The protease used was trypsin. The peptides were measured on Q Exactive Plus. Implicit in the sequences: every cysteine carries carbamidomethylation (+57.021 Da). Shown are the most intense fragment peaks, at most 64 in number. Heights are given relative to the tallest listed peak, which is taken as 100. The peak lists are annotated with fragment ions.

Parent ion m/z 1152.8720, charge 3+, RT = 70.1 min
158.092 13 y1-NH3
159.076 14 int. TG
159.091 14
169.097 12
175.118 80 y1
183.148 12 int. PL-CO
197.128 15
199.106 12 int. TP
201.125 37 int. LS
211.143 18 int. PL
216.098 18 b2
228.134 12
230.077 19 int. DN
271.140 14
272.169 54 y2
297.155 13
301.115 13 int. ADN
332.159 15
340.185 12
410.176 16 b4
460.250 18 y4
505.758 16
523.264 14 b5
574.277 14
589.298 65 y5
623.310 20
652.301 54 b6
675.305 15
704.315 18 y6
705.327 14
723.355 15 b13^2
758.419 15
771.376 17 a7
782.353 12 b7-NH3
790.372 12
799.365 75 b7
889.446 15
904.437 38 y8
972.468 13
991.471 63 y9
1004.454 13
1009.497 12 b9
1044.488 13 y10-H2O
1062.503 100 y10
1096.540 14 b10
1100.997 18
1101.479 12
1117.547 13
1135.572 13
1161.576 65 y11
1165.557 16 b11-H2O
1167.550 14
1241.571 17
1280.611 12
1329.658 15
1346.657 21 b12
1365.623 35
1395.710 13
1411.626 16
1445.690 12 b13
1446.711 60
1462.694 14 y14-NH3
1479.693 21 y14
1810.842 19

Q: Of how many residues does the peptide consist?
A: 33 residues long.

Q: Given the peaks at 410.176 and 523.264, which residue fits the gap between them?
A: The gap equals 113.088 and corresponds to leucine or isoleucine (L/I), which has a residue mass of 113.084.

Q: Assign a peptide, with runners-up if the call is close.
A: NTGHLEFPLSSYVMAGSADNGFVASSIDESTPR
Reliability: confident, 99%

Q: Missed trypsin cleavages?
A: The peptide contains none.